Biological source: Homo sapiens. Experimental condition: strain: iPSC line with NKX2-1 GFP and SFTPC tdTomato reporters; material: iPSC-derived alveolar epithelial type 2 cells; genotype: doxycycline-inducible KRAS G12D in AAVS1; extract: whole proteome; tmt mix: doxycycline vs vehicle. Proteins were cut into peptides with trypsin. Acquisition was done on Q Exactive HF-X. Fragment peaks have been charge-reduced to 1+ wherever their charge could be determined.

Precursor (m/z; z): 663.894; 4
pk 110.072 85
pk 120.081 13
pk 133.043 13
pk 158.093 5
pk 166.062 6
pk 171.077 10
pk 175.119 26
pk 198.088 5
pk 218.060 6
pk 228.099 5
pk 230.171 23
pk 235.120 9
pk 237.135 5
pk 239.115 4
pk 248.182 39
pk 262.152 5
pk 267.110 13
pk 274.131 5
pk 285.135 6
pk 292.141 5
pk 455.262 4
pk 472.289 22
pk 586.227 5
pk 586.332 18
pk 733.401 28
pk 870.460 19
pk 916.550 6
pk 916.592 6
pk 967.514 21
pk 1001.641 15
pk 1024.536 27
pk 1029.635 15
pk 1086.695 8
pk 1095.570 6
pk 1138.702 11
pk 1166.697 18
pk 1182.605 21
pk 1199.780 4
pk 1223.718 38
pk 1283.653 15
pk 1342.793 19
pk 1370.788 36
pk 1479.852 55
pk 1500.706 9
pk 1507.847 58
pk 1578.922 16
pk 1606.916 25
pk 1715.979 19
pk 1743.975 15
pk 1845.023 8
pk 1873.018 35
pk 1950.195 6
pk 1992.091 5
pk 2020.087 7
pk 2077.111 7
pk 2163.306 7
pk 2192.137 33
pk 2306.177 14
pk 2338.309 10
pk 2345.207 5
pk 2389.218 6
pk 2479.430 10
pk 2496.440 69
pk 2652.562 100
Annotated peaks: 2652.562 precursor | 175.119 y1 | 230.171 intact tag | 1166.697 b15-17(2+) | 1086.695 b6 | 2163.306 b13 | 1950.195 b11 | 916.592 b4 | 158.093 y1-17 | 1199.780 b7
First choice: [TMT6plex]-LSK[TMT6plex]ELGIETYK[TMT6plex]VNVSER
Est. probability: 0.90
Modifications: a TMT 6/10/11-plex tag on the N-terminus, a TMT 6/10/11-plex tag on K3 and a TMT 6/10/11-plex tag on K11 | Formula: C110[13C]12H205N26[15N]3O35 | Calculated monoisotopic mass: 2651.5467 Da | Bond coverage: 6 of 16 | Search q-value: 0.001 | From protein: Amine oxidase [flavin-containing] A (MAOA, P21397) | Species: Homo sapiens | Neutral mass: 2651.547 Da | Residues whose order the peaks leave open: L1-E4, L5-G6, E8-K11, V12-N13, V14-E16